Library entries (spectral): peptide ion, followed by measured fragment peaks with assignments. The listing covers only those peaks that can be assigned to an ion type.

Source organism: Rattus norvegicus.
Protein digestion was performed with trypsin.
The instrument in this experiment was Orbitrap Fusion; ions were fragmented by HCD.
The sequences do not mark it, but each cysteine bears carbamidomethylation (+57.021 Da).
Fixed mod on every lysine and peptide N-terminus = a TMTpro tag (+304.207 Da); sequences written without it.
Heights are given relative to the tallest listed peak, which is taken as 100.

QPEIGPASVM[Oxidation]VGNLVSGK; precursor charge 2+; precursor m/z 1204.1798
169.097 5 PA internal
227.103 7 PE internal
305.214 21 cleaved tag
340.187 5 PEI internal
405.278 32 a1
433.272 100 b1
451.319 19 y1
508.340 18 y2
595.373 37 y3
631.372 8 a3
659.368 36 b3
694.441 11 y4
744.456 8 a4
772.452 12 b4
807.525 8 y5
829.469 5 b5
978.588 15 y7
1077.655 5 y8
1084.592 6 b8
1160.693 7 y9-CH4SO
1346.793 4 y11-CH4SO
Est. probability: 0.99

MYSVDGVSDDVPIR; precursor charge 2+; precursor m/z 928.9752
136.076 7 imm Y
158.093 7 y1-NH3
175.119 39 y1
183.149 16 PI-CO internal
197.129 4 VP internal
211.144 10 PI internal
271.177 5 y2-NH3
288.203 3 y2
305.214 25 cleaved tag
368.229 28 y3-NH3
385.256 28 y3
408.260 17 a1
436.255 30 b1
467.298 6 y4-NH3
484.324 100 y4
571.324 2 a2
599.319 8 b2
599.351 30 y5
668.340 3 b3-H2O
686.348 8 b3
785.420 3 b4
801.411 3 y7
900.444 6 b5
957.502 30 y9
958.506 34 y9+i
1072.523 5 y10
1258.620 3 y12
Est. probability: 0.99

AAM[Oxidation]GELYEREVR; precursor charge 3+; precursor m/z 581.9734
136.076 9 imm Y
157.109 4 y1-H2O
158.093 11 y1-NH3
175.119 56 y1
257.161 9 y2-NH3
274.188 100 y2
280.170 5 y4²⁺
300.156 3 GEL internal
305.215 6 cleaved tag
348.257 3 a1
376.252 11 b1
385.219 3 y3-H2O
403.230 7 y3
447.289 12 b2
482.765 9 y7²⁺
542.305 5 y4-NH3
560.640 14 precursor-CH4SO³⁺
575.797 3 y9²⁺
587.348 5 b4-CH4SO
671.348 7 b9²⁺
716.391 9 b5-CH4SO
834.411 8 y6-NH3
947.494 3 y7-NH3
1133.560 4 y9-NH3
Est. probability: 0.99